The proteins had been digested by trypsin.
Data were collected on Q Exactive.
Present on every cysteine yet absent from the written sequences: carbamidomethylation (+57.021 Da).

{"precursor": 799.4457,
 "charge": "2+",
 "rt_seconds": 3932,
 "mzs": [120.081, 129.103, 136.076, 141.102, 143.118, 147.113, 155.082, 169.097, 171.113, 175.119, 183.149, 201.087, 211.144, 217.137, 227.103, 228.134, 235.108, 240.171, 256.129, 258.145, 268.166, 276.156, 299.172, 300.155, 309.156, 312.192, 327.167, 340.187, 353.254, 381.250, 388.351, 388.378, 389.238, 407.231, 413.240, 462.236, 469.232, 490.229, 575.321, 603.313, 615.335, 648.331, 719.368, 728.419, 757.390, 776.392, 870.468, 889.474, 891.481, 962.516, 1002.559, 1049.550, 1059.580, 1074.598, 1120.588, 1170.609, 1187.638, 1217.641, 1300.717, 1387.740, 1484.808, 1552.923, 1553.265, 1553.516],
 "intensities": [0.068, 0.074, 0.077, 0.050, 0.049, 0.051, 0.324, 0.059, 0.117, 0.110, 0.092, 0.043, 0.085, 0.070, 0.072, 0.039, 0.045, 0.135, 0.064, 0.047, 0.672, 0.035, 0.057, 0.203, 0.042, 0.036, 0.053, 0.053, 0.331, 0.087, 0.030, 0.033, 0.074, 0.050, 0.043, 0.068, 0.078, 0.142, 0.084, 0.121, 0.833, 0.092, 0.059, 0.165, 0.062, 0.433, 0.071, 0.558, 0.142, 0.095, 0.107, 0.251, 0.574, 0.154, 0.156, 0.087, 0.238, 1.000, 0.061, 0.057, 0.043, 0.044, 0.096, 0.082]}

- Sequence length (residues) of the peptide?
  Number of residues: 15.

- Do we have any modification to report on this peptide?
  No reportable modification.

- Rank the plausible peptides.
  IPGLPASAYLPELEK
Chance of being right: 99%

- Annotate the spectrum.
  y1-H2O (129.10), Imm-Y (136.08), internal PA-CO (141.10), y1 (147.11), internal PG (155.08), internal PA (169.10), a2 (183.15), b2 (211.14), internal PE (227.10), internal AY (235.11), a3 (240.17), internal PAS (256.13), y2-H2O (258.15), b3 (268.17), y2 (276.16), internal PASA (327.17), internal LPE (340.19), a4 (353.25), b4 (381.25), y3 (389.24), internal PELE (469.23), internal PASAY (490.23), internal PASAYL (603.31), y5 (615.34), y6 (728.42), b9 (870.47), y7 (891.48), y8 (962.52), y9 (1049.55), y10 (1120.59), y11 (1217.64), y13 (1387.74), y14 (1484.81)
Probable co-eluting peptide: VAELQGILGASATVDR (2+), giving b2 (171.11), y1 (175.12), b3 (300.16), b4 (413.24), y6 (648.33), y7 (719.37), y8 (776.39), y9 (889.47), y10 (1002.56), y11 (1059.58), y12 (1187.64), y13 (1300.72)